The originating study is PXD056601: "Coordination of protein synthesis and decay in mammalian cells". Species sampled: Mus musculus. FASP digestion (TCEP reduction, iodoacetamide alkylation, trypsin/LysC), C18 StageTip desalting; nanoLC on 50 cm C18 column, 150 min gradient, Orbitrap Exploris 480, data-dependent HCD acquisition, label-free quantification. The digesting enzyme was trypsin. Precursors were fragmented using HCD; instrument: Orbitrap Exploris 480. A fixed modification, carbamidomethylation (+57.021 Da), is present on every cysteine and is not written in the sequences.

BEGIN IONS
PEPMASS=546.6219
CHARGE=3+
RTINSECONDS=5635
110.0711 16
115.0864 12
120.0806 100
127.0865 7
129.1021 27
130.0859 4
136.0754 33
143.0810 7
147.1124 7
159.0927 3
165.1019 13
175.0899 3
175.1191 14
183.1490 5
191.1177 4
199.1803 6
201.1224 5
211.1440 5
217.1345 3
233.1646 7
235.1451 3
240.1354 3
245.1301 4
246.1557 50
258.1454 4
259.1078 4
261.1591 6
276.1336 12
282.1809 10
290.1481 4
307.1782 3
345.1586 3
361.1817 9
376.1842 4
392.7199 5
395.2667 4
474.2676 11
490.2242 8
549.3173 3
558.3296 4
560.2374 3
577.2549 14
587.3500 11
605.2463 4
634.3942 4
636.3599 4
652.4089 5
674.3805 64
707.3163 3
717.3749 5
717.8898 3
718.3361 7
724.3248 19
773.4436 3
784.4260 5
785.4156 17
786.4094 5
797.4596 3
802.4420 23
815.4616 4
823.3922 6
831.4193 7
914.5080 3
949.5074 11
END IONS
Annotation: y1+ +K 147.1124, y3+ +ND 376.1842, y4+ +N 490.2242, y5+ +S 577.2549, y6+ +F 724.3248, y7+ +V 823.3922, b2+ +EK 258.1454, b6+ 652.4089, b7+ +Y 815.4616, y1-H2O+ 129.1021, y1-NH3+ 130.0859, y5-NH3+ 560.2374, b2-H2O+ 240.1354, b5-H2O++ 261.1591, b6-H2O+ 634.3942, b7-H2O+ 797.4596, internal PLA 282.1809, internal PLAL 395.2667, internal PLALY 558.3296, immonium F 120.0806, immonium Y 136.0754
Sequence: EKPLALYVFSNNDK
Reliability: firm
Modified residues: none | Formula: C75H116N18O23 | Theoretical neutral mass: 1636.8461 Da | Precursor error: -1.3 ppm | Precursor neutral mass: 1636.844 Da